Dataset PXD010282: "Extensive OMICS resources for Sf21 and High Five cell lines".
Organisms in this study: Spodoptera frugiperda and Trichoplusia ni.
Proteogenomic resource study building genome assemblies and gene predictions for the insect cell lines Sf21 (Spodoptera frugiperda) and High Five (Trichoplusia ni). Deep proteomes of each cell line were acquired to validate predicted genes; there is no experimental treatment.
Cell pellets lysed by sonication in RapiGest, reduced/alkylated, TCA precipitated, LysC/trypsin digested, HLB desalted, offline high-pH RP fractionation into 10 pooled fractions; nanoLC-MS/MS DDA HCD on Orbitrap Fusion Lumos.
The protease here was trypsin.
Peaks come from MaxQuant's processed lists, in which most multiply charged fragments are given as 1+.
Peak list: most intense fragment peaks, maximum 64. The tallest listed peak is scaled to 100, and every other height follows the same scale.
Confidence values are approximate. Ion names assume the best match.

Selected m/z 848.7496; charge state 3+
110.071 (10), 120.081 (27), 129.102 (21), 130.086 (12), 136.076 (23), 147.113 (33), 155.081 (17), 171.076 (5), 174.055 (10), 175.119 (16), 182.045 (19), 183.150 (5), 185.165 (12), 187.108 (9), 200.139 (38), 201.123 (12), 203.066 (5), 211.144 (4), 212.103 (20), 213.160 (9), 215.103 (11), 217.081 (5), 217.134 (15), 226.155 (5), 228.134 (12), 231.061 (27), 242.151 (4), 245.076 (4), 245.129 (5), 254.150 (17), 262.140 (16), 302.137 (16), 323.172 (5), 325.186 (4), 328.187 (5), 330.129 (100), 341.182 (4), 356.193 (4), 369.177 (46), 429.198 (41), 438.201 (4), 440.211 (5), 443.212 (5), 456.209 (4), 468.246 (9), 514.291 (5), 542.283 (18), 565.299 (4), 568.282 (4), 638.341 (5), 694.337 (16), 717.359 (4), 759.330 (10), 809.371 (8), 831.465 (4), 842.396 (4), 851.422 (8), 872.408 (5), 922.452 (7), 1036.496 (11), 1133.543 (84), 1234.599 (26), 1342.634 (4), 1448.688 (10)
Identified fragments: 330.129 -> b(3), 1133.543 -> y(9), 369.177 -> internal-PGVD, 429.198 -> b(4), 200.139 -> internal-NL-CO, 147.113 -> y(1), 231.061 -> b(2), 1234.599 -> y(10), 129.102 -> y(1)-H2O, 212.103 -> internal-PN, 542.283 -> b(5), 155.081 -> internal-PG, 254.150 -> internal-PGV, 302.137 -> a(3), 694.337 -> y(5), 262.140 -> y(2), 228.134 -> internal-NL, 185.165 -> internal-VL-CO, 201.123 -> internal-VT, 130.086 -> y(1)-NH3, 1036.496 -> y(8), 215.103 -> internal-DV, 759.330 -> internal-PNLDEW[+3.9949], 1448.688 -> y(12), 213.160 -> internal-VL, 187.108 -> internal-DV-CO, 468.246 -> internal-PGVDV, 809.371 -> y(6), 851.422 -> y(15)^2, 922.452 -> y(7), 440.211 -> internal-PNLD, 203.066 -> a(2), 217.081 -> internal-DE-CO, 328.187 -> internal-LVD, 514.291 -> a(5), 565.299 -> y(4), 341.182 -> internal-SPGV, 245.076 -> internal-DE, 325.186 -> internal-PNL
Leading candidate: DDVVLVDSPGVDVTPNLDEW[+3.9949]IDK
Estimated probability: 90%
Other candidates: none close
Theoretical neutral mass: 2543.2279 Da
Explained intensity: 78%
Bonds covered: 15 of 22
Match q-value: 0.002